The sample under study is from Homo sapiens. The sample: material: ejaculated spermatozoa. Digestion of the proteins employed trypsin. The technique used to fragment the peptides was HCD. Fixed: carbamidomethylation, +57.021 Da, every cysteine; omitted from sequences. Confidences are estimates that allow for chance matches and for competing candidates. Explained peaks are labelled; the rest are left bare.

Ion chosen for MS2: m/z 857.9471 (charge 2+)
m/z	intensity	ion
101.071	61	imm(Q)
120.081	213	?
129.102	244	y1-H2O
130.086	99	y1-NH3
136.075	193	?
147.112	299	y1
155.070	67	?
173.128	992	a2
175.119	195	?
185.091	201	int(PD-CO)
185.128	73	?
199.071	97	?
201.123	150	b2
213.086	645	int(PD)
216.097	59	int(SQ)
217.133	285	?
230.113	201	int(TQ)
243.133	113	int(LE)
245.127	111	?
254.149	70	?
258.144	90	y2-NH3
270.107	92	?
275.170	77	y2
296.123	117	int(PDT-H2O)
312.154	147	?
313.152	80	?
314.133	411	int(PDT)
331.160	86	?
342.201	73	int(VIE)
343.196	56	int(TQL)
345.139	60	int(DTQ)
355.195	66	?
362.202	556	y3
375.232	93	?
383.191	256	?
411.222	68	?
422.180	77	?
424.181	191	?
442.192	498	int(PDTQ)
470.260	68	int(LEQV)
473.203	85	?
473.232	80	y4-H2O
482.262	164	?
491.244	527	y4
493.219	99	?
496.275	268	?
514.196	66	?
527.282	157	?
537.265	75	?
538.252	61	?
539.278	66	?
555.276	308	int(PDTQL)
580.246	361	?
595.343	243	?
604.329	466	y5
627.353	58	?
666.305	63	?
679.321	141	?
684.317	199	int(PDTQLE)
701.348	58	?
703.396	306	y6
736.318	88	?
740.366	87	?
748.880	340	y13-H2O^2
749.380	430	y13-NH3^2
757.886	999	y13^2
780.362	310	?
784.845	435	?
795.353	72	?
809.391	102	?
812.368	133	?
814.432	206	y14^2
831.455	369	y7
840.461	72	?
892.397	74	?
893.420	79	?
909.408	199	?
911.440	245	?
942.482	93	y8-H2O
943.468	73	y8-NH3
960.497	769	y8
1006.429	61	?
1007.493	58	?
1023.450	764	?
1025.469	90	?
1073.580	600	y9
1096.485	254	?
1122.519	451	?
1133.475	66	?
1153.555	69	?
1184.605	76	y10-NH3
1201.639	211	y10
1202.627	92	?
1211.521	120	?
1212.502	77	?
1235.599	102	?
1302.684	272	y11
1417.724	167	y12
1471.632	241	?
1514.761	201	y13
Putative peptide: SIPDTQLEQVIESQK - confident, 99%
Theoretical neutral mass: 1713.8785 Da; Intensity explained: 57%; Protein: Long-chain-fatty-acid--CoA ligase ACSBG2 (ACSBG2, Q5FVE4); Species: Homo sapiens; Observed mass: 1713.880 Da